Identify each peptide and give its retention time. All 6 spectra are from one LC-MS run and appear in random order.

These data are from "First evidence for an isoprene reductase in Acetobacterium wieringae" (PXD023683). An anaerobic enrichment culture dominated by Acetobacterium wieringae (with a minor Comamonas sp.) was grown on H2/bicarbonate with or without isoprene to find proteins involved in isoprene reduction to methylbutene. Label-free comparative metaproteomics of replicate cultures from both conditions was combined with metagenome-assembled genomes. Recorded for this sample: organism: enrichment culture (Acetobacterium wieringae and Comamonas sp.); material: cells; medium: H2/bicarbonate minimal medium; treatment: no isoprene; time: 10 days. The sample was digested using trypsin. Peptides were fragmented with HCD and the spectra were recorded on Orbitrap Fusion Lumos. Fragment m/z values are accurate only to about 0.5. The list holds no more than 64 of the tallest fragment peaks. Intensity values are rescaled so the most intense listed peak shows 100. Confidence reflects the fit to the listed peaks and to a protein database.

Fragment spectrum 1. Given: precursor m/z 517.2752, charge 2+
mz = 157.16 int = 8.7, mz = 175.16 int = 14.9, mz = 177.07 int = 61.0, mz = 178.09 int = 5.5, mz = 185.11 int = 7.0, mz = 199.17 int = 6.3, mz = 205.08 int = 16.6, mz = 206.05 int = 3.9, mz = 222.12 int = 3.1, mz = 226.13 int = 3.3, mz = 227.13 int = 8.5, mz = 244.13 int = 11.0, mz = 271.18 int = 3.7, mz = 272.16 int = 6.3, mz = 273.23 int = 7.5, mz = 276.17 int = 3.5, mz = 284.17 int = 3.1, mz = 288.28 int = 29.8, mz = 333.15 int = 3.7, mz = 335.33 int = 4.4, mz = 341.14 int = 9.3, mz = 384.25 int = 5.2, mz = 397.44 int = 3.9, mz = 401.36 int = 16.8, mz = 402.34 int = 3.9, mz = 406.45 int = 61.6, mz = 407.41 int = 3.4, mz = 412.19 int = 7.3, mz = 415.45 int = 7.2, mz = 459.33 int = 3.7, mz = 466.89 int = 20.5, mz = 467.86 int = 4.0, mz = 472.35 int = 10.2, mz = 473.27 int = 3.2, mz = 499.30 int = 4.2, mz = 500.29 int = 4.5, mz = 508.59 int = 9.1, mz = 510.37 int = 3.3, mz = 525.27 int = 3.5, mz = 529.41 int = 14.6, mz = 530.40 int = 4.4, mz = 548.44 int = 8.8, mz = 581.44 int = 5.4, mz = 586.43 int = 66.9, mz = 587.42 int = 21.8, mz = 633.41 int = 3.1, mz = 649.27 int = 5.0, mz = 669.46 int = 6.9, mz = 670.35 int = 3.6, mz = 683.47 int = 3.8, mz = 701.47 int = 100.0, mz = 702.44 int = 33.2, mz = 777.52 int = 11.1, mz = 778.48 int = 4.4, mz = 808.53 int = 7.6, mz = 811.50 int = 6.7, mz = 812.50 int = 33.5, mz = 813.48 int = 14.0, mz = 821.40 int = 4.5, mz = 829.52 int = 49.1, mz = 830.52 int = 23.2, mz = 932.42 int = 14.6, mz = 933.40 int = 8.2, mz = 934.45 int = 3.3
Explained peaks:
175.16: y1 +R
288.28: y2 +I
401.36: y3 +L
472.35: y4 +A
529.41: y5 +G
586.43: y6 +G
701.47: y7 +D
829.52: y8 +Q
205.08: b2 +GF
333.15: b3 +Q
633.41: b7
157.16: y1-H2O
271.18: y2-NH3
384.25: y3-NH3
683.47: y7-H2O
811.50: y8-H2O
812.50: y8-NH3
406.45: y8-H2O++
177.07: a2
508.59: prec-H2O++
402.34: y3 iso1
473.27: y4 iso1
530.40: y5 iso1
587.42: y6 iso1
702.44: y7 iso1
813.48: y8-NH3 iso1
830.52: y8 iso1
What it could be:
#1 GFQDGGALIR | 0.99
tR = 30.5 min

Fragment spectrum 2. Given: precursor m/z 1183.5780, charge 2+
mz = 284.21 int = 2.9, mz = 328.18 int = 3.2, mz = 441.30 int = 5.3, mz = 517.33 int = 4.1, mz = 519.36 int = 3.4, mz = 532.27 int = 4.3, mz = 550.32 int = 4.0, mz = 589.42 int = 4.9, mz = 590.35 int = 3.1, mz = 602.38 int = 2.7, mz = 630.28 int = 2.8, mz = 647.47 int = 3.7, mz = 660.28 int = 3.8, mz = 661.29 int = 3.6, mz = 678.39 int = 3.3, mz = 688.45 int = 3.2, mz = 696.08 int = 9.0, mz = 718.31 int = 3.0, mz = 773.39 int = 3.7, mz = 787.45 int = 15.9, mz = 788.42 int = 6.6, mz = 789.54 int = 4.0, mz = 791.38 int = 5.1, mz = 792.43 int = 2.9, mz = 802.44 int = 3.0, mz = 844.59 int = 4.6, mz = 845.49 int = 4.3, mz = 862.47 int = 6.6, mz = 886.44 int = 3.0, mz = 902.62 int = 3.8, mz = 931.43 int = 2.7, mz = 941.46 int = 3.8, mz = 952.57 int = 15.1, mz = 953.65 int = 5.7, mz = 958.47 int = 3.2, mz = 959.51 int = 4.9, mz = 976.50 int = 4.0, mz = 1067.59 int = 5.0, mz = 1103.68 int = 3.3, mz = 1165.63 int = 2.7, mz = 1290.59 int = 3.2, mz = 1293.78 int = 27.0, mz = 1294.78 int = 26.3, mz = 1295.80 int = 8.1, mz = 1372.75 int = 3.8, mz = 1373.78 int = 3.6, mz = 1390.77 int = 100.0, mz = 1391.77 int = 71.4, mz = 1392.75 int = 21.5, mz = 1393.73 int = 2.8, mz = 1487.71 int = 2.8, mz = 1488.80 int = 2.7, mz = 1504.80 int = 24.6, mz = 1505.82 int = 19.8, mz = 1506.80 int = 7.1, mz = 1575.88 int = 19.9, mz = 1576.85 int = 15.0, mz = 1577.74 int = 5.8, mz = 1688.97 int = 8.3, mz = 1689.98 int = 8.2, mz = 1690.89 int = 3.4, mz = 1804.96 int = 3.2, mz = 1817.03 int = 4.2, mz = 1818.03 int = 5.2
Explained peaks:
589.42: y5
688.45: y6 +V
789.54: y7 +T
952.57: y8 +Y
1067.59: y9 +D
1293.78: y11 +PE
647.47: y11++
1390.77: y12 +P
696.08: y12++
1504.80: y13 +N
1575.88: y14 +A
1688.97: y15 +L
1817.03: y16 +Q
550.32: b6
678.39: b7 +Q
791.38: b8 +L
862.47: b9 +A
976.50: b10 +N
1577.74: b15
1372.75: y12-H2O
1487.71: y13-NH3
532.27: b6-H2O
660.28: b7-H2O
773.39: b8-H2O
844.59: b9-H2O
958.47: b10-H2O
959.51: b10-NH3
792.43: b8 iso1
953.65: y8 iso1
1294.78: y11 iso1
1391.77: y12 iso1
1488.80: y13-NH3 iso1
1505.82: y13 iso1
1576.85: y14 iso1
1689.98: y15 iso1
What it could be:
#1 GSQGGYQLANPPEDYTVGMILR | 0.99
tR = 38.6 min

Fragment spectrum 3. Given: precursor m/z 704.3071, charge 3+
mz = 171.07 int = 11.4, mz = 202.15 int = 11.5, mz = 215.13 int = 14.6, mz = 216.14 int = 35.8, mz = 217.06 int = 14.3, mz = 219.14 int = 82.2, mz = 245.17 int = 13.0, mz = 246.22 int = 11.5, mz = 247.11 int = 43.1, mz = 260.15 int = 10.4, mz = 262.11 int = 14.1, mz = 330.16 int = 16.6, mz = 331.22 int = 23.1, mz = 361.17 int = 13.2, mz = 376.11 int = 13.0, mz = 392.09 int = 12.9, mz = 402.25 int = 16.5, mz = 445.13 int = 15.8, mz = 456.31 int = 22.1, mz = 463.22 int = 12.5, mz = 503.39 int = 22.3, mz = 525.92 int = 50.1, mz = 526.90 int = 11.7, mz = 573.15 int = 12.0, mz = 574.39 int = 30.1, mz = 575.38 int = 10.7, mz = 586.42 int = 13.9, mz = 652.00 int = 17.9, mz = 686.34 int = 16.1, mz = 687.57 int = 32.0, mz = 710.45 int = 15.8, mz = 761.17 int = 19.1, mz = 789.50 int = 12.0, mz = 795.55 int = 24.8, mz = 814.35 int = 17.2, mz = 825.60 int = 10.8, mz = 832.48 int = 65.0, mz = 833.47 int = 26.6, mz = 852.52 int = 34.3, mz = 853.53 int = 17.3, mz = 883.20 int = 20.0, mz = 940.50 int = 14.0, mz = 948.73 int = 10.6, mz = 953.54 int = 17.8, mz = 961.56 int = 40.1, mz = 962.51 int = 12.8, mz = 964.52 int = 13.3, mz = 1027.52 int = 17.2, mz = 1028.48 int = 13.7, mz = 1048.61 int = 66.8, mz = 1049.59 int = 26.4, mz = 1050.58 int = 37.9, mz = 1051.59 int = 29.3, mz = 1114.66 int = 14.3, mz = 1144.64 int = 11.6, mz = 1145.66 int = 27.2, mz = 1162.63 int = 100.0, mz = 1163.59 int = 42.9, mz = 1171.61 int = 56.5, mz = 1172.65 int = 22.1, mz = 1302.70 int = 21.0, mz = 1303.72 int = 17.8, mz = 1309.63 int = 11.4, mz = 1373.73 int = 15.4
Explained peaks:
710.45: y6
1027.52: y9 +STE
1114.66: y10 +S
1171.61: y11 +G
1302.70: y12 +M
652.00: y12++
1373.73: y13 +A
687.57: y13++
761.17: y14++ +F
825.60: y15++ +E
883.20: y16++ +D
948.73: y17++ +M
216.14: b2 +TN
330.16: b3-NH3
445.13: b4-NH3
586.42: y11++ or b11++
940.50: y8 or b8
1028.48: y9 iso1
1172.65: y11 iso1
1303.72: y12 iso1
What it could be:
#1 TNMDEFAMGSSTENSAYKK | 0.99
tR = 29.1 min

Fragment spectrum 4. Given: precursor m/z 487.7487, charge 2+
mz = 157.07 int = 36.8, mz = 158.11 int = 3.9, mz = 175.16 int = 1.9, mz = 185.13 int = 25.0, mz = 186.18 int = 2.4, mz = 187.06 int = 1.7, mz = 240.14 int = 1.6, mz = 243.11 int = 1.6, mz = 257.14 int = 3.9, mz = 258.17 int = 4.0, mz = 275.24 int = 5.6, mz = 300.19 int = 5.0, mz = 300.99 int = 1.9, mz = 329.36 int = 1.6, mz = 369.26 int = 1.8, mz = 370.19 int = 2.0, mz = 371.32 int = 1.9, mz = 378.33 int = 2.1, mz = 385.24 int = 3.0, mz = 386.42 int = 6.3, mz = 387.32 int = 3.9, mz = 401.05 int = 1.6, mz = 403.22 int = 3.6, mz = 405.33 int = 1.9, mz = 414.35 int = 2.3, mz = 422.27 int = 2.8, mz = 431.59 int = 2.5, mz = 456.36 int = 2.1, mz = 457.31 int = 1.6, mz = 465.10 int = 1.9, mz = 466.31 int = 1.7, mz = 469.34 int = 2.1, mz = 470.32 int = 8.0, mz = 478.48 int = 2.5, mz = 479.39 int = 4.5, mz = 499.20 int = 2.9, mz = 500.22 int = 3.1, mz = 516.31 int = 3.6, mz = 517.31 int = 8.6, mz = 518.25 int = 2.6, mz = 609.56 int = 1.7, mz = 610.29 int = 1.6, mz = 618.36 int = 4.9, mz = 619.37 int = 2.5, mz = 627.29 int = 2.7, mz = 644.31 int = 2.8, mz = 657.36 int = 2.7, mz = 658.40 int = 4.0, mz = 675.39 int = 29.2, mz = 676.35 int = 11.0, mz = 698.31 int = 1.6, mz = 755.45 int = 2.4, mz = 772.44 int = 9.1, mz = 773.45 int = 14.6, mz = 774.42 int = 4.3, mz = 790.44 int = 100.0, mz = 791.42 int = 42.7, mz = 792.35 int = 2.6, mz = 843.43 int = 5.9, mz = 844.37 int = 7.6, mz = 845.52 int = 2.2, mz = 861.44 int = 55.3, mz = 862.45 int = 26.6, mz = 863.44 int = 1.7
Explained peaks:
275.24: y2 +QK
403.22: y3 +Q
517.31: y4 +N
618.36: y5 +T
675.39: y6 +G
790.44: y7 +D
861.44: y8 +A
185.13: b2 +LA
300.19: b3 +D
257.14: y2-H2O
258.17: y2-NH3
385.24: y3-H2O
500.22: y4-NH3
657.36: y6-H2O
658.40: y6-NH3
772.44: y7-H2O
773.45: y7-NH3
843.43: y8-H2O
844.37: y8-NH3
157.07: a2
518.25: y4 iso1
619.37: y5 iso1
676.35: y6 iso1
774.42: y7-NH3 iso1
791.42: y7 iso1
845.52: y8-NH3 iso1
862.45: y8 iso1
What it could be:
#1 LADGTNQQK | 0.99
tR = 19.1 min

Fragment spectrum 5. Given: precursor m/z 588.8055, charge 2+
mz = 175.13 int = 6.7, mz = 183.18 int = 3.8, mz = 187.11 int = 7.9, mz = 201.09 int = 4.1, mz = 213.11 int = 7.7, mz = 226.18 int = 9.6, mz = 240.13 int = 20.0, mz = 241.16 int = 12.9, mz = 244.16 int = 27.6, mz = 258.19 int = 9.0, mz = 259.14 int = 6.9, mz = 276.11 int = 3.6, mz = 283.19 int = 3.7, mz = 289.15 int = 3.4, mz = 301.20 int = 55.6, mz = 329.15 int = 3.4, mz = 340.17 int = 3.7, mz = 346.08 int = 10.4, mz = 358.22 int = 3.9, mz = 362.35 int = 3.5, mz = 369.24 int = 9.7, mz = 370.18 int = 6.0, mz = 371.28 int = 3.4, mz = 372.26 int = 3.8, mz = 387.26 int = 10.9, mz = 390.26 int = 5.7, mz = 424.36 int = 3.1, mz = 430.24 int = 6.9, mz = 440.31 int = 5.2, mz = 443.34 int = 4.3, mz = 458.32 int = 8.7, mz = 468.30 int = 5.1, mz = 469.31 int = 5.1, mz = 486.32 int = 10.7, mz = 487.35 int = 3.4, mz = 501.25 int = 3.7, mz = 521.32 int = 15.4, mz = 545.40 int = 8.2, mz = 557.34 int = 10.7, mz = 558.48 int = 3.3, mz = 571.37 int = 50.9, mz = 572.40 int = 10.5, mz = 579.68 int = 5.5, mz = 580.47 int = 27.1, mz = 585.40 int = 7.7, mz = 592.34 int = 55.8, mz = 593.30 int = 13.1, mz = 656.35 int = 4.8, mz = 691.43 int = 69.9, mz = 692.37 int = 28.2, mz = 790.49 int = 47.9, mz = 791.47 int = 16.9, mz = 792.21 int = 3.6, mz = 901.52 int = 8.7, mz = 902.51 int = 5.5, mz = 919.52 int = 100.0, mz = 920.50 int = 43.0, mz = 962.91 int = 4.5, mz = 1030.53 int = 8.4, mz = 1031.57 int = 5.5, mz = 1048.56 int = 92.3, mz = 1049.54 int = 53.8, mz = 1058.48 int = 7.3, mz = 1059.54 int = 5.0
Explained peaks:
175.13: y1 +R
276.11: y2 +T
390.26: y3 +N
521.32: y4 +M
592.34: y5 +A
691.43: y6 +V
790.49: y7 +V
919.52: y8 +E
1048.56: y9 +E
258.19: b2 +KE
387.26: b3 +E
486.32: b4 +V
585.40: b5 +V
656.35: b6 +A
901.52: b8 +MN
372.26: y3-H2O
1030.53: y9-H2O
240.13: b2-H2O
369.24: b3-H2O
468.30: b4-H2O
458.32: a4
557.34: a5
487.35: b4 iso1
593.30: y5 iso1
692.37: y6 iso1
791.47: y7 iso1
920.50: y8 iso1
1049.54: y9 iso1
What it could be:
#1 KEEVVAMNTR | 0.99
tR = 24.0 min

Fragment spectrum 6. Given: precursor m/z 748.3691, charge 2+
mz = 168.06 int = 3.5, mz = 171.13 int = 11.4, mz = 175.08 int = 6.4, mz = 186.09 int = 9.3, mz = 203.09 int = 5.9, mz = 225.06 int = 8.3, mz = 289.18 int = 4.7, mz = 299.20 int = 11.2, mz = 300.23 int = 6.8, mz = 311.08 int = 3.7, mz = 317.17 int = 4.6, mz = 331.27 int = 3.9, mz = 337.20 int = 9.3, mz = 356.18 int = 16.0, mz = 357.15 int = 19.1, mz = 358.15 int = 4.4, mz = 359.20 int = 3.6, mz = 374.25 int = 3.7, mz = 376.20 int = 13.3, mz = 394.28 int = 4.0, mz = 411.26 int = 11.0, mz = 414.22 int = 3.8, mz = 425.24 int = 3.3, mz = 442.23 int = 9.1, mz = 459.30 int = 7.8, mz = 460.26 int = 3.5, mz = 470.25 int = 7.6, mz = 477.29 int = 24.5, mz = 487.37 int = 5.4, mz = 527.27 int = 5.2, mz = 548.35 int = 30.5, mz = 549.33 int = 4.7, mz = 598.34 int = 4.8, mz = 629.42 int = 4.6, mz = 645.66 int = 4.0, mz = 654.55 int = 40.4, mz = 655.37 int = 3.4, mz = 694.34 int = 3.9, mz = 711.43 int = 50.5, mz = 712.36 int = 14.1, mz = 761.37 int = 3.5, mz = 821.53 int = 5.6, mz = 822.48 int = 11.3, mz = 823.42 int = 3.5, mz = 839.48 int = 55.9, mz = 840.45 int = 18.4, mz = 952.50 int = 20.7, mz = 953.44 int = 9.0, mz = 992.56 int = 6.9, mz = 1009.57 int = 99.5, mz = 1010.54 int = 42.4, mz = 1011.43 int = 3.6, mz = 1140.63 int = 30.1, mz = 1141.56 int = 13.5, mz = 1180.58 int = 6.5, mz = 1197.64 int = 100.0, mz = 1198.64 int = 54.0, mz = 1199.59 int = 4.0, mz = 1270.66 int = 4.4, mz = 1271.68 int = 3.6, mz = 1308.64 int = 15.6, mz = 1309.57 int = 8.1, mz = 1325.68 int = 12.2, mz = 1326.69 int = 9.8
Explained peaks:
175.08: y1 +R
289.18: y2 +N
376.20: y3 +S
477.29: y4 +T
548.35: y5 +A
711.43: y6 +Y
839.48: y7 +Q
952.50: y8 +L
1009.57: y9 +G
1140.63: y10 +M
1197.64: y11 +G
1325.68: y12 +Q
171.13: b2 +GI
299.20: b3 +Q
356.18: b4 +G
487.37: b5 +M
694.34: y6-NH3
821.53: y7-H2O
822.48: y7-NH3
411.26: y7-H2O++
992.56: y9-NH3
1180.58: y11-NH3
1308.64: y12-NH3
654.55: y12-H2O++
470.25: b5-NH3
527.27: b6-NH3
629.42: a7
549.33: y5 iso1
712.36: y6 iso1
823.42: y7-NH3 iso1
840.45: y7 iso1
953.44: y8 iso1
1010.54: y9 iso1
1141.56: y10 iso1
1198.64: y11 iso1
1309.57: y12-NH3 iso1
1326.69: y12 iso1
What it could be:
#1 GIQGMGLQYATSNR | 0.99
tR = 31.2 min